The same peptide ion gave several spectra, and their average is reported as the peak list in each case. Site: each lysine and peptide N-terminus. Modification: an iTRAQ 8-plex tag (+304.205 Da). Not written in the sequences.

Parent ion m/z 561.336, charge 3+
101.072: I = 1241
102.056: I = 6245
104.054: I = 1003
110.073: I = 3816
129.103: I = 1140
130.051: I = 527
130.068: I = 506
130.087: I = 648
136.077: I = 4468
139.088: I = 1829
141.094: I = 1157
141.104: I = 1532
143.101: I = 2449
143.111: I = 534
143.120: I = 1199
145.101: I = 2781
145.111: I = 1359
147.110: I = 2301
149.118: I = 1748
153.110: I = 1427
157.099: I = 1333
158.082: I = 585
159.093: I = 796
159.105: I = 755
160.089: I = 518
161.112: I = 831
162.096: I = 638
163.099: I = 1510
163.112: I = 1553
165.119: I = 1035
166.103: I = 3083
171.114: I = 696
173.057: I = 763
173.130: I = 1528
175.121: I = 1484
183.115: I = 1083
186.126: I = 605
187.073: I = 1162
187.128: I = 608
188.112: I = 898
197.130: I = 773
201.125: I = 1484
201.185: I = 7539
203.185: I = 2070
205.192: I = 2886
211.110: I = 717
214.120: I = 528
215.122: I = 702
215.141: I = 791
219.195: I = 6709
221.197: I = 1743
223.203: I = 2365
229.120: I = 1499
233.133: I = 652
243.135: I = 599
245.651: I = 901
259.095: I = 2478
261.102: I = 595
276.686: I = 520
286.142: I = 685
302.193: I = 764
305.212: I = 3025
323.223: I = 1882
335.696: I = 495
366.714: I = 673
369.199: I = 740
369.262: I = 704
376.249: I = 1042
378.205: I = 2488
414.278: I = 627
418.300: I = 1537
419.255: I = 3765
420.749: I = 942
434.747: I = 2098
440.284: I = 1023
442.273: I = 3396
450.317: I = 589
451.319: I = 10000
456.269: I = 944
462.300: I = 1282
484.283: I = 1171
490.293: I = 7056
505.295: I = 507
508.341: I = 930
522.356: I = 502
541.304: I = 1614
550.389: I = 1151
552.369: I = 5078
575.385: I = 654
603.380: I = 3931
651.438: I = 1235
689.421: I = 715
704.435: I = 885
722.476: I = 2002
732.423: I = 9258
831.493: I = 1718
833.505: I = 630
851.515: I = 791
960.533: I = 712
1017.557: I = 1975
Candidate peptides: {"NALEVEGLTK": "99%"}
Calculated mass: 1680.9872 Da
Explained intensity: 34%
Backbone bonds with an ion: 9 of 9
Protein: Probable ATP-binding protein YbiT (ybiT, P0A9U3)
Position in protein: 318-327
Taxon: Escherichia coli
Fragment ions: y1 +K = 451.319, y2 +T = 552.369, y2++ = 276.686, y4 +GL = 722.476, y5 +E = 851.515, b1 +N = 419.255, b2 +A = 490.293, b3 +L = 603.380, b4 +E = 732.423, b5 +V = 831.493, b6 +E = 960.533, b7 +G = 1017.557, y5-H2O = 833.505, a2 = 462.300, a3 = 575.385, a4 = 704.435, internal VEG = 286.142, imm. E = 102.056, whole tag = 305.212

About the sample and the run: The sample was taken from Escherichia coli. The technique used to fragment the peptides was HCD.